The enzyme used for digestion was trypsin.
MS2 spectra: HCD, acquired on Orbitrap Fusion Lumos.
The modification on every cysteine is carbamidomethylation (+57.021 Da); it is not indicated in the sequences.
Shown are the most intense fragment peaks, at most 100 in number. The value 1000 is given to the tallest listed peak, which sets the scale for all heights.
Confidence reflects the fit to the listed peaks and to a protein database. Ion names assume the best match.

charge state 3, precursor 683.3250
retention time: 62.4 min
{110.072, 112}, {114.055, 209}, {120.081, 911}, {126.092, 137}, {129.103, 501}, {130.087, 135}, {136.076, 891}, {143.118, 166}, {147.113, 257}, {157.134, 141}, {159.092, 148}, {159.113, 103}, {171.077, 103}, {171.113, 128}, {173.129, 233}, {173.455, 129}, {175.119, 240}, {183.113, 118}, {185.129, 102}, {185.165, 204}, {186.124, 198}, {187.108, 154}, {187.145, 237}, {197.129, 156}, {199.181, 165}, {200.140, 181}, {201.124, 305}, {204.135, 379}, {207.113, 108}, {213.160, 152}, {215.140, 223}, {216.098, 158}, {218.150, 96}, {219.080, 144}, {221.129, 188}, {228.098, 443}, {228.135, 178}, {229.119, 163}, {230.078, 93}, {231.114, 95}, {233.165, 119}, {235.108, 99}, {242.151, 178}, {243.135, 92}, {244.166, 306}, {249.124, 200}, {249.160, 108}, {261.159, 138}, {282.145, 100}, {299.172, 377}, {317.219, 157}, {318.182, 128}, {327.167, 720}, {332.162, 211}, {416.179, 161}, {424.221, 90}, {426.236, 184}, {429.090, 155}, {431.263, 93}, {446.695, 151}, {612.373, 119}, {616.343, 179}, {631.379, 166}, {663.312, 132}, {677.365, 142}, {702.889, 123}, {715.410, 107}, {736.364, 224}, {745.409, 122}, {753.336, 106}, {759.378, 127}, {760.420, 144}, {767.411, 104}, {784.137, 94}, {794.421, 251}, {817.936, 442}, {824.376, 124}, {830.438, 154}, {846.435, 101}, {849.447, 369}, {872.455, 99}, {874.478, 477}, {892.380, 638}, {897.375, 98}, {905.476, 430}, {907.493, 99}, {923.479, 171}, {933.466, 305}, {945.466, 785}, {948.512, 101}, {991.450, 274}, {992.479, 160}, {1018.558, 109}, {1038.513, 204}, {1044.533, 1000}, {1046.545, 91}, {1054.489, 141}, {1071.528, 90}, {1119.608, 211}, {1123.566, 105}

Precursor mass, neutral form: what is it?
2046.953 Da [(m/z − 1.00728) × 3].

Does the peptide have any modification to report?
No, none.

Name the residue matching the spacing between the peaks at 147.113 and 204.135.
Observed difference: 57.022. Matching residue: glycine (G). Residue mass: 57.021.

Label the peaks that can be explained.
120.081  Imm-F
129.103  y1-H2O
130.087  y1-NH3
136.076  Imm-Y
147.113  y1
159.113  y3++
186.124  y2-H2O
187.108  y2-NH3
204.135  y2
207.113  a2
235.108  b2
317.219  y3
431.263  y4
631.379  y6
760.420  y7
897.375  b8
905.476  y8-H2O
923.479  y8
1038.513  y9

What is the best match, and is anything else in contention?
FSDQTFGNIDYETVNLGK (high)

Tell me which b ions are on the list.
b2 and b8.

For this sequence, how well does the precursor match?
Calc. m/z 683.3251, error -0.1 ppm.

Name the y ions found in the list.
y1, y2, y3, y4, y6, y7, y8 and y9.

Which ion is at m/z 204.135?
That peak, m/z 204.135, is y2: the last 2 residues (GK), charge 1+.